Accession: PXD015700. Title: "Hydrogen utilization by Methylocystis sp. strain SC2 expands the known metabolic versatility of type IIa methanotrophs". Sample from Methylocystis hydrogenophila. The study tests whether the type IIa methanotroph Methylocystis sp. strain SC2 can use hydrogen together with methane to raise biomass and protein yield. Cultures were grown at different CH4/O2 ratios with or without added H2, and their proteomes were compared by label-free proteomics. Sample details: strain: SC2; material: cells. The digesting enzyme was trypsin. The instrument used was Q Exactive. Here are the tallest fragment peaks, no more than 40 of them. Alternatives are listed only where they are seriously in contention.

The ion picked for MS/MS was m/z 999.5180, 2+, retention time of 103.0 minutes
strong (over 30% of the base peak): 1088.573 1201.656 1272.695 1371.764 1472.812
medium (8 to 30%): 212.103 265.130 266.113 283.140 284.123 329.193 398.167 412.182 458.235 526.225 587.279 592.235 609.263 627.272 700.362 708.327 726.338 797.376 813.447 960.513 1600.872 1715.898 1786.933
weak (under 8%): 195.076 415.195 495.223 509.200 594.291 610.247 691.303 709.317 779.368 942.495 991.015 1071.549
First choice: NPADQTVAIQFLLEEGPR [0.99]
Mods: none
Elemental formula: C88H140N24O29
Calculated mass: 1997.0218 Da
Precursor error: -0.2 ppm
Bond coverage: 15 of 17
Source protein: Outer membrane protein assembly factor BamA (bamA, A0ABX6EGE8)
Fragment ions: y3 +GPR (329.193) | y4 +E (458.235) | y5 +E (587.279) | y6 +L (700.362) | y7 +L (813.447) | y8 +F (960.513) | y9 +Q (1088.573) | y10 +I (1201.656) | y11 +A (1272.695) | y12 +V (1371.764) | y13 +T (1472.812) | y14 +Q (1600.872) | y15 +D (1715.898) | y16 +A (1786.933) | y17^2+ +P (942.495) | b2 +NP (212.103) | b3 +A (283.140) | b4 +D (398.167) | b5 +Q (526.225) | b6 +T (627.272) | b7 +V (726.338) | b8 +A (797.376) | y9-NH3 (1071.549) | b2-NH3 (195.076) | b3-H2O (265.130) | b3-NH3 (266.113) | b5-NH3 (509.200) | b6-H2O (609.263) | b6-NH3 (610.247) | b7-H2O (708.327) | b7-NH3 (709.317) | b8-H2O (779.368) | int. PAD (284.123) | int. PADQ (412.182)